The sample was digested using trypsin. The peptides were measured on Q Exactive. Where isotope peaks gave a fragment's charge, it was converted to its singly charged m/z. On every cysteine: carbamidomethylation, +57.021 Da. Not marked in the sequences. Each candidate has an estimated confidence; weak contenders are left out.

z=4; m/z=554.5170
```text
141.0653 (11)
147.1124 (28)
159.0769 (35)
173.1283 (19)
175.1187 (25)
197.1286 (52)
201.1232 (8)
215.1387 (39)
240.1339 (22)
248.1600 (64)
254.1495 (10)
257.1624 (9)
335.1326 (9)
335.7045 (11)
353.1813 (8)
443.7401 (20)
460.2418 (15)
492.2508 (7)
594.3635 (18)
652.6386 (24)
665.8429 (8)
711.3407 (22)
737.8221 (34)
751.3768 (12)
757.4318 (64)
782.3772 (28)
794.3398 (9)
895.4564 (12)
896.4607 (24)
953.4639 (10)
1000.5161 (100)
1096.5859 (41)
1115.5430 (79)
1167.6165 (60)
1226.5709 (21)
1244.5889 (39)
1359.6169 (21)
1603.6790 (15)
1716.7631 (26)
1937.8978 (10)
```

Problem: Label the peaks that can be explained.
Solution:
y1 +R: 175.1187
y5^2: 335.7045
y6 +S: 757.4318
y7^2 +E: 443.7401
y8 +N: 1000.5161
y9 +D: 1115.5430
y10 +E: 1244.5889
y11 +D: 1359.6169
y12^2 +D: 737.8221
y13 +E: 1603.6790
y14 +L: 1716.7631
y8-NH3^2: 492.2508
y10-H2O: 1226.5709
b3-H2O: 353.1813
b5-H2O: 594.3635
b8-H2O: 953.4639
a2: 215.1387
QK internal: 257.1624

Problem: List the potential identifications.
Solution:
1. EIQKLEDDEDNESPEIRR | 99%

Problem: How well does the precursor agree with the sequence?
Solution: The calculated m/z is 554.5173, so the error is -0.5 ppm.

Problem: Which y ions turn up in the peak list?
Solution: y1, y5, y6, y7, y8, y9, y10, y11, y12, y13 and y14.